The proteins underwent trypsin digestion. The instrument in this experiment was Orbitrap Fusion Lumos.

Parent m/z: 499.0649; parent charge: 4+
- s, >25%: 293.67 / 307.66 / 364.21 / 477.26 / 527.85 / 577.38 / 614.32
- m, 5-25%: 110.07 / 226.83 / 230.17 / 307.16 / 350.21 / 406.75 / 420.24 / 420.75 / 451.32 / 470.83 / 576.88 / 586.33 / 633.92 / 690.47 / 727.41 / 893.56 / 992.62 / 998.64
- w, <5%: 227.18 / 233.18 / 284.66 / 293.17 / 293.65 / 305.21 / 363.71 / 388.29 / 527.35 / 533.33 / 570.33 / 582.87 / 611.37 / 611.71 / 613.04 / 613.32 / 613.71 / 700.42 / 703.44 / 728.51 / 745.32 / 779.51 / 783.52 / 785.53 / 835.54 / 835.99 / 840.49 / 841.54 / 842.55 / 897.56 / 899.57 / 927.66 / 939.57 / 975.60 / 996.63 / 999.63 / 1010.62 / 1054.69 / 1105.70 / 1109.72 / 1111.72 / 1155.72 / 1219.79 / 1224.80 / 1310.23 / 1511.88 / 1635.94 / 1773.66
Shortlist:
#1 [TMTpro]-DGHLIVNGK[TMTpro]K[TMTpro]	very high, 99%
Mods: a TMTpro tag on the N-terminus, a TMTpro tag on K9 and a TMTpro tag on K10
Monoisotopic mass: 1992.2302 Da
Share of listed intensity explained: 66%
Cleavages seen: 8 of 9
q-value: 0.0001
Observed mass: 1992.230 Da
Order not shown by the fragments: G8-K9
Marked peaks: 110.07 is H immonium, 227.18 is internal LI, 305.21 is tag ion, 307.66 is b(3)^2, 364.21 is b(4)^2, 420.24 is b(1), 420.75 is b(5)^2, 451.32 is y(1), 470.83 is y(3)^2, 477.26 is b(2), 527.85 is y(4)^2, 577.38 is y(5)^2, 586.33 is a(3), 614.32 is b(3), 633.92 is y(6)^2, 690.47 is y(7)^2, 703.44 is internal VNGK[TMTpro], 727.41 is b(4), 840.49 is b(5), 1054.69 is y(4)